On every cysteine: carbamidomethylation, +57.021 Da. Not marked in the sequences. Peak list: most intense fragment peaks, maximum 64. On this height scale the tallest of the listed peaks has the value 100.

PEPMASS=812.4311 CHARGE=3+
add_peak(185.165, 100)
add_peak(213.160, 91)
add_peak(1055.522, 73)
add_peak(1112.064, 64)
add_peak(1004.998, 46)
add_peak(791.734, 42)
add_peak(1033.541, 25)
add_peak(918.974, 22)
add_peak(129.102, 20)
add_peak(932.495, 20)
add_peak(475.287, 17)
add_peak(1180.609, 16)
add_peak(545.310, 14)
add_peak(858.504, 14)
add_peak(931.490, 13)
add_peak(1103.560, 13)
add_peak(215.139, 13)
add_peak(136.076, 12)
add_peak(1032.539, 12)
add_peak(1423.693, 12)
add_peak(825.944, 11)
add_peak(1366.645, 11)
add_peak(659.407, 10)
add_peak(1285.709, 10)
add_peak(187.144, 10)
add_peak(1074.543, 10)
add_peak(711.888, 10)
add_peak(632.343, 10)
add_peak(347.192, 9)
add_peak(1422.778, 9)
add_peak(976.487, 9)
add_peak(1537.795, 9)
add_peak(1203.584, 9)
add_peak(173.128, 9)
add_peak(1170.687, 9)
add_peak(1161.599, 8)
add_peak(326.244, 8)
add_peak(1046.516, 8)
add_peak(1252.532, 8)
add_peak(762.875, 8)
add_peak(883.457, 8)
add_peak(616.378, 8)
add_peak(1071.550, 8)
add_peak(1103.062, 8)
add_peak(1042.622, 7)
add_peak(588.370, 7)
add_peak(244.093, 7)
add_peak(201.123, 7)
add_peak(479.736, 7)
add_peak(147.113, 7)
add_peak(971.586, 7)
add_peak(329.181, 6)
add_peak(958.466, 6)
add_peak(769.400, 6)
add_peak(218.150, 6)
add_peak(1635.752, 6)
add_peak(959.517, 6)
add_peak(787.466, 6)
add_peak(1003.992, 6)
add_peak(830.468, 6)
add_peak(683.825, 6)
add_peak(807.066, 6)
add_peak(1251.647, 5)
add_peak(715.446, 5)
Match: IVITGDADIDHDQALAQAIKEAK
Confidence: 99%
Formula: C105H175N29O37
Precursor error: +0.5 ppm
Matched intensity: 69%
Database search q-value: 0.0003
Protein: Band 4.1-like protein 3 (EPB41L3, Q9Y2J2)
Position in protein: 1039-1061
Stretches of unproven order: none
Assignments:
y1	147.11
y2	218.15
y3	347.19
y4	475.29
y5	588.37
y6	659.41
y7	787.47
y8	858.50
y9	971.59
y10	1042.62
y11	1170.69
y12	1285.71
y13	1422.78
y13++	711.89
y14	1537.80
y14++	769.40
y15++	825.94
y16++	883.46
y17++	918.97
y18++	976.49
y19++	1005.00
y20++	1055.52
y21++	1112.06
y22++	1161.60
b2	213.16
b3	326.24
y1-H2O	129.10
y2-NH3	201.12
y3-H2O	329.18
y20-H2O++	1046.52
y21-H2O++	1103.06
y21-NH3++	1103.56
a2	185.17
int(IT-CO)	187.14
int(IT)	215.14
int(DQ)	244.09

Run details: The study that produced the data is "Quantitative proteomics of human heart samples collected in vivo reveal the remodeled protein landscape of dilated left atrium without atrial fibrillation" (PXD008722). The sample was taken from Homo sapiens. Conditions of this sample: material: right atrium biopsy; clinical group: mitral valve regurgitation; fraction: 11. enzyme=trypsin. The peptide ions were fragmented by HCD; the mass spectrometer was Q Exactive.